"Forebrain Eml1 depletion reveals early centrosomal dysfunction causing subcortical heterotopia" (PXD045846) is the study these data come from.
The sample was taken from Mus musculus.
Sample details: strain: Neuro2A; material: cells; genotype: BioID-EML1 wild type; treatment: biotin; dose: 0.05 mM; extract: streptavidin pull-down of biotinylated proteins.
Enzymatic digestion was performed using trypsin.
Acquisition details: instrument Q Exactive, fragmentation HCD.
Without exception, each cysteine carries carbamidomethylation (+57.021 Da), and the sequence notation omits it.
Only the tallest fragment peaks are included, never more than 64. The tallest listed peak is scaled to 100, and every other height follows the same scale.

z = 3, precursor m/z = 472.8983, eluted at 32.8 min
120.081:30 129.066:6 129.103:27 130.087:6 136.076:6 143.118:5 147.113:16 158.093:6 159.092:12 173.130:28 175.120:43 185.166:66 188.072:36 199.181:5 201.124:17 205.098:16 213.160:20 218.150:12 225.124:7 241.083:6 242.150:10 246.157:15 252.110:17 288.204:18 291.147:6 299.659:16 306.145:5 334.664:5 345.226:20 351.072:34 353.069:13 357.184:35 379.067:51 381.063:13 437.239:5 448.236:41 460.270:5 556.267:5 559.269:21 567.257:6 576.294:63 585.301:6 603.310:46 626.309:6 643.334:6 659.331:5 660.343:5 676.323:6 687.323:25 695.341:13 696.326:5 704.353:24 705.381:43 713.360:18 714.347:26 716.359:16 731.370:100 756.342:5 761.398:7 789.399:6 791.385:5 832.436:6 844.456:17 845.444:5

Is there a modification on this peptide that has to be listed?
No, none.

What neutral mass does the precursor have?
Evaluating 3 × (m/z − 1.00728) gives 1415.673 Da.

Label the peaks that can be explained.
* 120.081 = imm. F
* 158.093 = y1-NH3
* 175.120 = y1
* 288.204 = y2
* 448.236 = y3
* 559.269 = y4-NH3
* 576.294 = y4
* 626.309 = b5
* 687.323 = y5-NH3
* 704.353 = y5
* 791.385 = y6

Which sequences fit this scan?
INHNFSQQCLR
How sure: secure

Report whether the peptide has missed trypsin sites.
No missed sites.

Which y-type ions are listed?
y1, y2, y3, y4, y5 and y6.